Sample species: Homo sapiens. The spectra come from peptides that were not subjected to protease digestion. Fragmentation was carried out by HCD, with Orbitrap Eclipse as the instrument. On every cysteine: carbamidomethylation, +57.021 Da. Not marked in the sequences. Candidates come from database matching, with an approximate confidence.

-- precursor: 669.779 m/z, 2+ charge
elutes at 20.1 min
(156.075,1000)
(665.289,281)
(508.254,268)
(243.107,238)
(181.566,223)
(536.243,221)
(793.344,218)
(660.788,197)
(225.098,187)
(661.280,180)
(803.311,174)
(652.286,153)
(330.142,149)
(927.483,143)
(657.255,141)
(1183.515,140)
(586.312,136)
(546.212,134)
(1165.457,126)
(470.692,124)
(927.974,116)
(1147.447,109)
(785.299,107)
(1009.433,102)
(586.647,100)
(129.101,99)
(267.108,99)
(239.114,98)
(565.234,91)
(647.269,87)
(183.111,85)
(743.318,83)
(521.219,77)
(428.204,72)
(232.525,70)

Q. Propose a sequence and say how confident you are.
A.
1. (-17.03)-QVSTHEQSESSH	99%

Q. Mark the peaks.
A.
y1	156.075
y2	243.107
y3	330.142
y5	546.212
y7	803.311
y8^2	470.692
y9^2	521.219
b5	536.243
b6	665.289
b7	793.344
b9	1009.433
y2-H2O	225.098
y6-NH3	657.255
y7-H2O	785.299
b6-H2O	647.269
b11-H2O	1165.457
a2	183.111
parent-H2O^2	660.788
parent-NH3^2	661.280
TH internal	239.114
HE internal	267.108

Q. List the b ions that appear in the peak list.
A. b5, b6, b7 and b9.

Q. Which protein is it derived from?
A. Filaggrin (FLG, P20930), residues 2741 to 2752.

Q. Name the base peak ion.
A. m/z 156.075 is identified as y1, representing the last residue (H), charge 1+.

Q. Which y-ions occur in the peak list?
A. y1, y2, y3, y5, y7, y8 and y9.